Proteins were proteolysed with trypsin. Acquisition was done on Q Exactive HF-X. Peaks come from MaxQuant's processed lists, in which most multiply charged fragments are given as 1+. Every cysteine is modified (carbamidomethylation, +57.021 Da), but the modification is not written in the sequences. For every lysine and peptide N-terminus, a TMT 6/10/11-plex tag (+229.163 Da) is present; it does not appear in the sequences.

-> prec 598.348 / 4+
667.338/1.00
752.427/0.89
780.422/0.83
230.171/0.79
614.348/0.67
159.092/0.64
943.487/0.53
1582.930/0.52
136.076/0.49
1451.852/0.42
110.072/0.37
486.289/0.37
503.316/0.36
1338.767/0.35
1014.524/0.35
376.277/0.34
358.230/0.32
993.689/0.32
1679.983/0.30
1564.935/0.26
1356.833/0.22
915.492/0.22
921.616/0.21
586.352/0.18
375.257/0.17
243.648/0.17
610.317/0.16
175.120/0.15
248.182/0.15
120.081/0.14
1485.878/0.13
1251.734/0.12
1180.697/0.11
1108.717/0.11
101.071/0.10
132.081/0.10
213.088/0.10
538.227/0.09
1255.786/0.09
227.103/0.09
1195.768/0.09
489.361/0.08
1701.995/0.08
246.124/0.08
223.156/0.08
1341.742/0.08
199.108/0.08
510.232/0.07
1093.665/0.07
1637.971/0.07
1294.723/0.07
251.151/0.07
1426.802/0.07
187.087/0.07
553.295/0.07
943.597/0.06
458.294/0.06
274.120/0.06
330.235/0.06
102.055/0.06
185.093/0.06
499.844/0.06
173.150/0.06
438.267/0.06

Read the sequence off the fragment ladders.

Precursor at m/z 598.348 and 4+, hence neutral mass 2389.363 Da.

y ladder from the C-terminus, baseline water + proton = 19.018:
y1 376.277: +357.259 = K(+229.16)
y2 489.361: +113.084 = L/I
y4 993.689: +504.328 = possibly F + K(+229.16)
y5 1108.717: +115.028 = D
y6 1255.786: +147.069 = F
y7 1356.833: +101.047 = T
y8 1485.878: +129.045 = E
y9 1582.930: +97.052 = P
y10 1679.983: +97.053 = P
From the final y ion to the full peptide (MH+): 710.39 = a gap of unknown composition

Start at 1.007 (a proton) and follow the b series from the N-terminus:
b1 358.230: +357.223 = Q with the terminal +229.16
b2 486.289: +128.059 = Q
b3 614.348: +128.059 = Q

Given the precursor mass, the b ion at 614.348 and the y ion at 1679.983 break bonds that are 97.05 apart: P

These steps get as far as QQQPPPETFD[gap 504.328]LK, leaving the gaps open. L is written for L/I.

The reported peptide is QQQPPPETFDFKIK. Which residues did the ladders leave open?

Gap 504.328 -> FK(+229.16) (504.326)
Total: 2389.361 Da calculated, 2389.363 Da from the precursor.

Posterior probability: 0.99
Fragment matches:
imm Q	101.071
imm E	102.055
imm F	120.081
cleaved tag	230.171
a1+	330.235
b1+	358.230
y1+	376.277
a2+	458.294
b2+	486.289
y2+	489.361
a3+	586.352
b3+	614.348
y4+	993.689
y5+	1108.717
y6+	1255.786
y7+	1356.833
y8+	1485.878
y9+	1582.930
y10+	1679.983